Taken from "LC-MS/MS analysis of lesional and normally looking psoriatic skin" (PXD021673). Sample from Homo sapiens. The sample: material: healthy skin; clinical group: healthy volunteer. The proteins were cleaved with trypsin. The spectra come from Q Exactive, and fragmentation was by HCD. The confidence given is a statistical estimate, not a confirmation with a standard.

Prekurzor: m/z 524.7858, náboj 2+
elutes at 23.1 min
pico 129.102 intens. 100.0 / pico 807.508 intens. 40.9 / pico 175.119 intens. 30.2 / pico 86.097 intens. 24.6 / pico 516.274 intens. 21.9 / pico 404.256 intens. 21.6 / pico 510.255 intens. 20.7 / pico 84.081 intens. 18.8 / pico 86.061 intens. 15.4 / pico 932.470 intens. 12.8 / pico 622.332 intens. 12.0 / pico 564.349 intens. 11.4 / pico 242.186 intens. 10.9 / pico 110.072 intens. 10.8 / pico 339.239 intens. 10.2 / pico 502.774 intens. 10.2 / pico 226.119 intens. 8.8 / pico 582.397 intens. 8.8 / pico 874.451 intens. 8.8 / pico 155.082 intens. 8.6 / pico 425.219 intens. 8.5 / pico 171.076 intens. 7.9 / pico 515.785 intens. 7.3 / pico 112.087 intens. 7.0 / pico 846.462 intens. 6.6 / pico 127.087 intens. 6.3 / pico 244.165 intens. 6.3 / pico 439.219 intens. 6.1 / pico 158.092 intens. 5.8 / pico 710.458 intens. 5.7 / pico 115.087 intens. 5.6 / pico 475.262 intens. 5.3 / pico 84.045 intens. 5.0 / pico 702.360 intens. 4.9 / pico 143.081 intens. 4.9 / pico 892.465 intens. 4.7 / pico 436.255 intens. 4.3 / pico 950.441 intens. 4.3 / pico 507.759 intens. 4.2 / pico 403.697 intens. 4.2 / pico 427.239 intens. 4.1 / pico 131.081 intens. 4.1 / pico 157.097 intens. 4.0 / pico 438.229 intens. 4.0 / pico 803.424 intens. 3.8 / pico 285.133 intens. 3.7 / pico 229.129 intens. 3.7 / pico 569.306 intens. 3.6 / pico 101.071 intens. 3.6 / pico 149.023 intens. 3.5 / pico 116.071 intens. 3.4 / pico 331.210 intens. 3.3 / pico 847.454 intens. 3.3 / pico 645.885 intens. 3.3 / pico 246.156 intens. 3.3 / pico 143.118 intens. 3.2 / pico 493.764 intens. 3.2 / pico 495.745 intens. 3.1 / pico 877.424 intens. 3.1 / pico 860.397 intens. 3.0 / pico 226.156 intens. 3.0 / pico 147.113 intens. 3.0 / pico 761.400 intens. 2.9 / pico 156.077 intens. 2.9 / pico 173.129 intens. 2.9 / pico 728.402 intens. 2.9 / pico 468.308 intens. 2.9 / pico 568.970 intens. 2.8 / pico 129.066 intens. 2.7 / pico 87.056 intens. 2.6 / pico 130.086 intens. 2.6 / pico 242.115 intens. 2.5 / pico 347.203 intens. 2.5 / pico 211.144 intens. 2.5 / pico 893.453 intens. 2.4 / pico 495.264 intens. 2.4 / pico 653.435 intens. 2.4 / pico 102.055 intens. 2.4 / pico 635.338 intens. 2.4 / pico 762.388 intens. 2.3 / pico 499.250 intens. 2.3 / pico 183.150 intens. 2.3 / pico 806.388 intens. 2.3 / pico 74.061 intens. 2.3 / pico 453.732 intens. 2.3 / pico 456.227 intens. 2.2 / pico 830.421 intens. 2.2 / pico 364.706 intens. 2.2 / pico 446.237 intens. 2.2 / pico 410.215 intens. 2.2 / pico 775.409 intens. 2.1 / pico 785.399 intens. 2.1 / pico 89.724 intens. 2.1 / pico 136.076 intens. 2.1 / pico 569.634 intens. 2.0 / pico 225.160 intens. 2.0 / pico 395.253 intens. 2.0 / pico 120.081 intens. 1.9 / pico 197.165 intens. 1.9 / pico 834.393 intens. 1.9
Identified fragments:
175.12	y1
246.16	y2
347.20	y3
475.26	y4
622.33	y5
892.47	y7
157.10	b2
427.24	b4
702.36	b6
803.42	b7
874.45	b8
158.09	y1-NH3
229.13	y2-NH3
761.40	y6-NH3
438.23	y7-NH3²⁺
932.47	y8-NH3
410.22	b4-NH3
785.40	b7-H2O
129.10	a2
846.46	a8
515.79	parent-H2O²⁺
516.27	parent-NH3²⁺
74.06	imm T
84.05	imm Q-NH3
87.06	imm N
101.07	imm Q
112.09	imm R-NH3
120.08	imm F
What it could be:
1) VGNRFQTAR [99%]
Molecular formula: C44H73N17O13 | Calculated monoisotopic mass: 1047.5574 Da | Precursor error: -0.3 ppm | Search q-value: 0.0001 | Protein: Glyoxalase domain-containing protein 4 (GLOD4, Q9HC38) | Measured neutral mass: 1047.557 Da